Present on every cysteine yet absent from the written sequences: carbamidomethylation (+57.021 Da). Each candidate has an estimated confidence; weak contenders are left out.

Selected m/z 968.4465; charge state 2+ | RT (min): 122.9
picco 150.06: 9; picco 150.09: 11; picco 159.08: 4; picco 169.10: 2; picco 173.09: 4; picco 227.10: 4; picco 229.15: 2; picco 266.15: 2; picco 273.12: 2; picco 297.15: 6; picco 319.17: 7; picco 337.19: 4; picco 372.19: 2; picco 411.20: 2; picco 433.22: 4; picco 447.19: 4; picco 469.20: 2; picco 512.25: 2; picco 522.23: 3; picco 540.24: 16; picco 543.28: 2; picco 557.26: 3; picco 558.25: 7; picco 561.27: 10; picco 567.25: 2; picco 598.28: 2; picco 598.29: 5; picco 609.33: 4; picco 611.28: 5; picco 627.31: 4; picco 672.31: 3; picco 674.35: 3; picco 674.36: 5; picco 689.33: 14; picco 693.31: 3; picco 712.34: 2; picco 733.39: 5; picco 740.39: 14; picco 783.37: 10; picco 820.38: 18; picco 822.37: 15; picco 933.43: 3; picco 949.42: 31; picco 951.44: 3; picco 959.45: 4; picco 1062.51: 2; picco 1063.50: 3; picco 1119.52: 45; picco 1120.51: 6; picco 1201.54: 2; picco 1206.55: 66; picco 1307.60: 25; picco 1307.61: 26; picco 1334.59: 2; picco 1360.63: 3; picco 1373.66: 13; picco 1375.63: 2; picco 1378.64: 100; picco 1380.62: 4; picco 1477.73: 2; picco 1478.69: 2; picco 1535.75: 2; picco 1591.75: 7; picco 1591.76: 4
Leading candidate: ASN(deam)AGGVATSGLEMQQNSGR
Estimated confidence: 85%
Close rivals: none
Chemical formula: C75H126N26O32S | Precursor mass error: +1.7 ppm | Explained intensity: 65% | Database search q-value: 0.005 | Observed mass: 1934.878 Da | Stretches of unproven order: A1-S2, N3-A4, S18-R20
Ion assignments:
mz,ion
319.17,y(3) +SGR
433.22,y(4) +N
561.27,y(5) +Q
689.33,y(6) +Q
820.38,y(7) +M
949.42,y(8) +E
1062.51,y(9) +L
1119.52,y(10) +G
1206.55,y(11) +S
1307.60,y(12) +T
1378.64,y(13) +A
1477.73,y(14) +V
1591.75,y(16) +GG
159.08,b(2) +AS
558.25,b(7)
1375.63,b(15)
672.31,y(6)-NH3
1360.63,y(13)-H2O
540.24,b(7)-H2O
611.28,b(8)-H2O
712.34,b(9)-H2O
959.45,prec-H2O++
173.09,int(AT)

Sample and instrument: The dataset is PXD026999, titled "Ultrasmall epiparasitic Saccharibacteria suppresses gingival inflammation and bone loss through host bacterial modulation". Taxon: Schaalia odontolytica. The sample: material: cell wall; medium: brain heart infusion (BHI) broth; time: 24 h growth; extract: mutanolysin-released cell wall proteins. Protease for the digest: trypsin. Instrument of acquisition: Orbitrap Fusion.